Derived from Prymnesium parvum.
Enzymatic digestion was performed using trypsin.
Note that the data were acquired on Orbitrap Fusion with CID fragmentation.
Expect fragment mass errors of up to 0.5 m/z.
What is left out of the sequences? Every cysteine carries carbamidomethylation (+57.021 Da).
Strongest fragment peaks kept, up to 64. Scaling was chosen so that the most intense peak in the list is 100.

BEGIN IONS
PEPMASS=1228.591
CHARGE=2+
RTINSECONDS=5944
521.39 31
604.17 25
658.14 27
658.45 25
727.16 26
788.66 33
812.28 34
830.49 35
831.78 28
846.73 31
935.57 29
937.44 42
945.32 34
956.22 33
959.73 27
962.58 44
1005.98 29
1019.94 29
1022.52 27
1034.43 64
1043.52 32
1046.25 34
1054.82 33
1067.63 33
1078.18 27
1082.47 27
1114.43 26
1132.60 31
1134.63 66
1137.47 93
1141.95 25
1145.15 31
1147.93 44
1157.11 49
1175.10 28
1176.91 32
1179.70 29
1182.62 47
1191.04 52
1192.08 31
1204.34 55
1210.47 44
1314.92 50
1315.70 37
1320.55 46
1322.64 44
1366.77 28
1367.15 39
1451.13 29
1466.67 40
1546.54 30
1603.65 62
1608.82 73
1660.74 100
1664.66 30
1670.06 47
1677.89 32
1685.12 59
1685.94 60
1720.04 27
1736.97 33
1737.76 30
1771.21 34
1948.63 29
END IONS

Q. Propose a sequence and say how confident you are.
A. NNAIVGNIGHFDNEIQMEALEK (prob. 99%)

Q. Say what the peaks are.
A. 935.57 -> y16-H2O 2+, 1022.52 -> y18 2+, 1114.43 -> y20 2+, 1137.47 -> b11, 1204.34 -> y10, 1366.77 -> b13, 1466.67 -> y12, 1603.65 -> y13, 1608.82 -> b15, 1660.74 -> y14, 1736.97 -> b16

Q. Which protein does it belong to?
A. Multifunctional fusion protein (AB1Y20_019795, A0AB34JV15), residues 778 to 799 (not unique: other genes encoding it, 2).

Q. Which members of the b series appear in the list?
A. b11, b13, b15 and b16.

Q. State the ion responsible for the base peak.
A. The peak at m/z 1660.74 belongs to y14, i.e. the last 14 residues (GHFDNEIQMEALEK), charge 1+.